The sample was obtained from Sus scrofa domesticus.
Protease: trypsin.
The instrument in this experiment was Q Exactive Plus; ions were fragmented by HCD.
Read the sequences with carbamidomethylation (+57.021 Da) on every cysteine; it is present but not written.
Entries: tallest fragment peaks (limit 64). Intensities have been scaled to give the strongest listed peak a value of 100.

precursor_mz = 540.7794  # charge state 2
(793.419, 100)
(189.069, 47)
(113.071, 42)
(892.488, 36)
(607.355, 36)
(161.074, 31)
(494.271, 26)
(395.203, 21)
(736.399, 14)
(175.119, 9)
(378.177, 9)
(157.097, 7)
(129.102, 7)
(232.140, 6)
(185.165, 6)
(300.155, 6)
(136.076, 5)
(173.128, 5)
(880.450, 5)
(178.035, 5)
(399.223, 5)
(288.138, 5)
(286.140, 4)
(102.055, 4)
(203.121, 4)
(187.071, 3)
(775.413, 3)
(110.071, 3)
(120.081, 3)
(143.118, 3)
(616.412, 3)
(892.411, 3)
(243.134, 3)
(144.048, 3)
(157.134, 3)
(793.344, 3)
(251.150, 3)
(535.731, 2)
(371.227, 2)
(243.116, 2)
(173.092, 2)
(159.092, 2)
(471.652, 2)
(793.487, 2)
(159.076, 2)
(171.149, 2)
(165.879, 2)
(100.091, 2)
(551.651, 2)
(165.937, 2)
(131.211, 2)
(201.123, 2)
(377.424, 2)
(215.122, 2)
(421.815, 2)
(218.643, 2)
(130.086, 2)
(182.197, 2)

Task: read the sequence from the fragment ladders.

With m/z 540.7794 and charge 2+, the precursor has a neutral mass of 1079.544 Da.

y-ion series, C-terminus onward, starting at 19.018 (water plus a proton):
y1 175.119: +156.101 = R
y2 232.140: +57.021 = G
y3 395.203: +163.063 = Y
y4 494.271: +99.068 = V
y5 607.355: +113.084 = L/I
y6 736.399: +129.044 = E
y7 793.419: +57.020 = G
y8 892.488: +99.069 = V
What remains between the final y ion and the whole peptide (MH+)? 188.06 = a gap that may be G + M, or S + T (this step gives no order)

With a proton (1.007) as the starting point, the b ladder from the N-terminus reads:
b2 189.069: +188.062 = a gap that may be G + M, or S + T (this step gives no order)
b3 288.138: +99.069 = V

These steps get as far as <gap 188.062>VGELVYGR, leaving the gaps open. Any L could be I.

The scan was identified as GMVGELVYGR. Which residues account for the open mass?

188.062 = GM (calculated 188.062)
The peptide's calculated mass is 1079.543 Da.

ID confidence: near certain
Peaks accounted for:
y1 +R 175.12
y2 +G 232.14
y3 +Y 395.20
y4 +V 494.27
y5 +L 607.36
y6 +E 736.40
y7 +G 793.42
y8 +V 892.49
b2 +GM 189.07
b3 +V 288.14
y3-NH3 378.18
y7-H2O 775.41
a2 161.07
int VG-CO 129.10
int VG 157.10
int GE-CO 159.08
int GE 187.07
int EL 243.13
int VGE 286.14
int GEL 300.16
int VGEL 399.22
immonium E 102.06
immonium Y 136.08